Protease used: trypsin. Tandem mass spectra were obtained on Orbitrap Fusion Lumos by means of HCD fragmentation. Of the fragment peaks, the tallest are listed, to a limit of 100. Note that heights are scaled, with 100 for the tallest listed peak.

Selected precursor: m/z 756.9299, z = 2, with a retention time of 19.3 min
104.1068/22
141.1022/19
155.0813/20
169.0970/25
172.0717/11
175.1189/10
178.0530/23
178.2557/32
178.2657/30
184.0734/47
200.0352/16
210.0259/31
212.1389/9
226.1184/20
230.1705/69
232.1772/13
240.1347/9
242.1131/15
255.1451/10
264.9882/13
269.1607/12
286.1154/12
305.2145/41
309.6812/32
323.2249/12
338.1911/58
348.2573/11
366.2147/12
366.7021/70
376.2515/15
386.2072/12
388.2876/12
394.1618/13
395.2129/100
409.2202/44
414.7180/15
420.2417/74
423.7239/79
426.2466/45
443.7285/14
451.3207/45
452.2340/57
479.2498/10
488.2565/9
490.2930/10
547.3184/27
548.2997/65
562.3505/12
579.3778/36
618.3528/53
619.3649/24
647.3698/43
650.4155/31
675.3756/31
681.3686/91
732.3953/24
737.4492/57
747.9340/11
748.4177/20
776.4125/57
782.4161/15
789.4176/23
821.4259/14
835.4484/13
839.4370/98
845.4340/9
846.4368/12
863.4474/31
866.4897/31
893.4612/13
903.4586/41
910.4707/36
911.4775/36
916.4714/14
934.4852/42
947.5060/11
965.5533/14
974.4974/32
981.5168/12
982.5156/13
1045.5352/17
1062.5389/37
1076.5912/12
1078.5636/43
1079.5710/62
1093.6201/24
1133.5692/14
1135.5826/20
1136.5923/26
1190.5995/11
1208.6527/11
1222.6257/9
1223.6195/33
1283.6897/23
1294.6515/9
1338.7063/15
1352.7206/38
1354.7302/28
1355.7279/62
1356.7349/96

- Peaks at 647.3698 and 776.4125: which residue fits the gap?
  They sit 129.0427 apart, and that matches glutamate (E) (residue mass 129.0426).

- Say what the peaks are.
  451.3207  y(1)+
579.3778  y(2)+
650.4155  y(3)+
737.4492  y(4)+
866.4897  y(5)+
965.5533  y(6)+
1093.6201  y(7)+
547.3184  y(7)++
420.2417  b(1)+
548.2997  b(2)+
647.3698  b(3)+
776.4125  b(4)+
863.4474  b(5)+
934.4852  b(6)+
1062.5389  b(7)+
562.3505  y(2)-NH3+
1076.5912  y(7)-NH3+
845.4340  b(5)-H2O+
916.4714  b(6)-H2O+
835.4484  a(5)+
747.9340  precursor-H2O++
748.4177  precursor-NH3++
305.2145  tag ion

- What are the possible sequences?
  (+304.21)-DQVESAQK(+304.21)
Confidence: 99%
Competing matches: n/a

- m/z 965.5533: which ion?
  The ion y(6)+ gives the peak at m/z 965.5533; it corresponds to the last 6 residues (VESAQK), charge 1+.